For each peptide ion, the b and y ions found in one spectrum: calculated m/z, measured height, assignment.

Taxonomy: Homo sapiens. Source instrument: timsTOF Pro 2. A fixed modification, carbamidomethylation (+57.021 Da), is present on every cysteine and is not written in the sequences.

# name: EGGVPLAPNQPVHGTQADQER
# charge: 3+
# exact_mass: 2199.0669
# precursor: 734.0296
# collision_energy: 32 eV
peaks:
244.093   18 "b3"
343.161   22 "b4"
432.220   8 "y3"
440.214   12 "b5"
521.239   30 "y9^2+"
547.247   4 "y4"
553.298   7 "b6"
618.284   8 "y5"
619.300   8 "y11^2+"
624.335   9 "b7"
683.329   17 "y12^2+"
746.343   10 "y6"
788.877   42 "y14^2+"
824.395   43 "y15^2+"
827.421   7 "b17^2+"
847.390   4 "y7"
880.937   13 "y16^2+"
904.412   16 "y8"
929.464   100 "y17^2+"
1007.509   8 "y19^2+"
1013.485   18 "b20^2+"
1036.019   8 "y20^2+"
1041.471   3 "y9"
1237.592   8 "y11"

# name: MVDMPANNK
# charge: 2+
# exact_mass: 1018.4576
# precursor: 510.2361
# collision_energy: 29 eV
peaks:
231.116   55 "b2"
261.156   57 "y2"
346.143   84 "b3"
375.199   65 "y3"
446.236   54 "y4"
543.289   100 "y5"
674.329   91 "y6"
789.356   83 "y7"
888.424   68 "y8"

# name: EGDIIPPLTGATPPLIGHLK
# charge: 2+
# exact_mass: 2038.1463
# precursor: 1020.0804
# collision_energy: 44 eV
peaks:
302.098   36 "b3"
397.256   36 "y3"
415.182   100 "b4"
454.277   28 "y4"
528.266   83 "b5"
567.361   12 "y5"
625.319   42 "b6"
835.456   30 "b8"
874.551   88 "y8"
993.525   57 "b10"
1046.636   11 "y10"
1165.610   31 "b12"

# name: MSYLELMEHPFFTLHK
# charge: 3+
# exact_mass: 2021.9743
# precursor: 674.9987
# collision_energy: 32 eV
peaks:
219.080   23 "b2"
284.172   11 "y2"
382.143   41 "b3"
445.250   24 "y7^2+"
495.227   16 "b4"
498.303   14 "y4"
513.780   17 "y8^2+"
624.270   23 "b5"
643.821   30 "y10^2+"
645.372   11 "y5"
700.363   14 "y11^2+"
737.354   11 "b6"
764.884   100 "y12^2+"
821.427   60 "y13^2+"
889.493   29 "y7"
902.958   24 "y14^2+"
946.474   37 "y15^2+"
1026.552   15 "y8"

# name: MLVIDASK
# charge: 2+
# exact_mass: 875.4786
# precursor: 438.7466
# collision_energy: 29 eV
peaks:
234.145   13 "y2"
245.132   36 "b2"
305.182   38 "y3"
344.200   23 "b3"
420.209   39 "y4"
533.293   87 "y5"
632.361   100 "y6"
745.445   38 "y7"

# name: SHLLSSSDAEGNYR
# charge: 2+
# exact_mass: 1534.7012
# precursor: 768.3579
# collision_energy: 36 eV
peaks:
225.098   58 "b2"
338.182   100 "y2"
451.266   45 "b4"
509.247   21 "y4"
538.298   58 "b5"
625.330   42 "b6"
638.289   24 "y5"
709.326   46 "y6"
712.362   50 "b7"
827.389   10 "b8"
911.385   21 "y8"
998.417   28 "y9"
1085.449   28 "y10"
1198.533   10 "y11"
1311.618   46 "y12"